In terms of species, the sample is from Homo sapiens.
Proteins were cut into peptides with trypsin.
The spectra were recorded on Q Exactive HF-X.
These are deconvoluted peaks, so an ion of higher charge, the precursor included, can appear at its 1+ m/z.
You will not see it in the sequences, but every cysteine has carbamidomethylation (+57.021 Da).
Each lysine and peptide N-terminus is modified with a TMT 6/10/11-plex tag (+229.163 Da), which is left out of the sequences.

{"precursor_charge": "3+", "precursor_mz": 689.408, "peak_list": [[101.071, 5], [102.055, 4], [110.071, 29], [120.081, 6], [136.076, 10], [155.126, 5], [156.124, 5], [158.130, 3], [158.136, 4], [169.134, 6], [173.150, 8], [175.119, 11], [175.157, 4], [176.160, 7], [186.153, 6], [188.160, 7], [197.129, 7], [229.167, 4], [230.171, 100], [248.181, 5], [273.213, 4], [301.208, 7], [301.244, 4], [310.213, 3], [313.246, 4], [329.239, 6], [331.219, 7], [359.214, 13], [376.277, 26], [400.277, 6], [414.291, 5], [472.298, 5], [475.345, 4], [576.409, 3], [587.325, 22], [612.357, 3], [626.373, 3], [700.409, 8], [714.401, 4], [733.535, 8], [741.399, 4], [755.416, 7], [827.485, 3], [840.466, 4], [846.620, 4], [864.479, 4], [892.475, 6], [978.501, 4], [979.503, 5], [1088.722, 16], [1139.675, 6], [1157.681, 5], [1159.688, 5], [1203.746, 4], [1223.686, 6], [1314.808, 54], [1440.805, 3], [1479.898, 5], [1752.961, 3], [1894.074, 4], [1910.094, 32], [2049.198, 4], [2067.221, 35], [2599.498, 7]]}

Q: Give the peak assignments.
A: 230.17: cleaved tag, 376.28: y1, 587.33: b3, 1088.72: y5, 359.21: b1, 136.08: imm Y, 733.54: y2, 700.41: b4, 331.22: a1, 1479.90: y8, 101.07: imm Q, 472.30: b2, 846.62: y3, 1203.75: y6, 978.50: b6, 102.06: imm E

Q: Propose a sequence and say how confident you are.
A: ELDLYDNQIKK 99%

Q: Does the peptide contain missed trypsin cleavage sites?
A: Yes, 1; the enzyme did not cut after K10.

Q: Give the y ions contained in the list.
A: y1, y2, y3, y5, y6 and y8.

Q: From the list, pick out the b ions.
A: b1, b2, b3, b4 and b6.